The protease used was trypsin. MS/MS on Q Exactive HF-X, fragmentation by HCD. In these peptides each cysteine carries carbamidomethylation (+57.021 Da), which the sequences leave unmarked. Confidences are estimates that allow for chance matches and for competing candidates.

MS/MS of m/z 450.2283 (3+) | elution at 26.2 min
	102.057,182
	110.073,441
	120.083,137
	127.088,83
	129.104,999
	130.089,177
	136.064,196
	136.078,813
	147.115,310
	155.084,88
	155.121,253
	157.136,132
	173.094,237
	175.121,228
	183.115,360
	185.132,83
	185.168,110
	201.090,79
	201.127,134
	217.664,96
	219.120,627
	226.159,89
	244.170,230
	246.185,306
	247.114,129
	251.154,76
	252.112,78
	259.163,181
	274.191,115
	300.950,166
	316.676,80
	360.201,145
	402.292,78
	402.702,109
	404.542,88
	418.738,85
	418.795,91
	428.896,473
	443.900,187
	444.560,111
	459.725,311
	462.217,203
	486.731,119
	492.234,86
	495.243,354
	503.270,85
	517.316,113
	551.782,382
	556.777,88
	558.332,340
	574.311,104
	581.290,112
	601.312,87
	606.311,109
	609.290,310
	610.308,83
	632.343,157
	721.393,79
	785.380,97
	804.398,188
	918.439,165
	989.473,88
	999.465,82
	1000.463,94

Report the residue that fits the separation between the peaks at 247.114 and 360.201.
The spacing of 113.087 matches leucine or isoleucine (L/I), whose residue mass is 113.084.

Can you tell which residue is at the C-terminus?
R = arginine.

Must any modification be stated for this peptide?
Yes, it has oxidation on M1.

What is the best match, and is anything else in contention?
M[+15.9949]VIANGDDDKVR
Conf.: 0.99

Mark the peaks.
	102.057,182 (unassigned)
	110.073,441 (unassigned)
	120.083,137 (unassigned)
	127.088,83 (unassigned)
	129.104,999 (unassigned)
	130.089,177 (unassigned)
	136.064,196 (unassigned)
	136.078,813 (unassigned)
	147.115,310 (unassigned)
	155.084,88 (unassigned)
	155.121,253 (unassigned)
	157.136,132 (unassigned)
	173.094,237 (unassigned)
	175.121,228 (y1)
	183.115,360 (b2-CH4SO)
	185.132,83 (unassigned)
	185.168,110 (unassigned)
	201.090,79 (unassigned)
	201.127,134 (unassigned)
	217.664,96 (unassigned)
	219.120,627 (a2)
	226.159,89 (unassigned)
	244.170,230 (unassigned)
	246.185,306 (unassigned)
	247.114,129 (b2)
	251.154,76 (unassigned)
	252.112,78 (unassigned)
	259.163,181 (y4++)
	274.191,115 (y2)
	300.950,166 (unassigned)
	316.676,80 (y5++)
	360.201,145 (b3)
	402.292,78 (y3)
	402.702,109 (y7++)
	404.542,88 (unassigned)
	418.738,85 (unassigned)
	418.795,91 (unassigned)
	428.896,473 (parent-CH4SO+++)
	443.900,187 (unassigned)
	444.560,111 (unassigned)
	459.725,311 (y8++)
	462.217,203 (unassigned)
	486.731,119 (y9-NH3++)
	492.234,86 (unassigned)
	495.243,354 (y9++)
	503.270,85 (unassigned)
	517.316,113 (y4)
	551.782,382 (y10++)
	556.777,88 (unassigned)
	558.332,340 (unassigned)
	574.311,104 (unassigned)
	581.290,112 (unassigned)
	601.312,87 (unassigned)
	606.311,109 (unassigned)
	609.290,310 (unassigned)
	610.308,83 (unassigned)
	632.343,157 (y5)
	721.393,79 (unassigned)
	785.380,97 (unassigned)
	804.398,188 (y7)
	918.439,165 (y8)
	989.473,88 (y9)
	999.465,82 (unassigned)
	1000.463,94 (unassigned)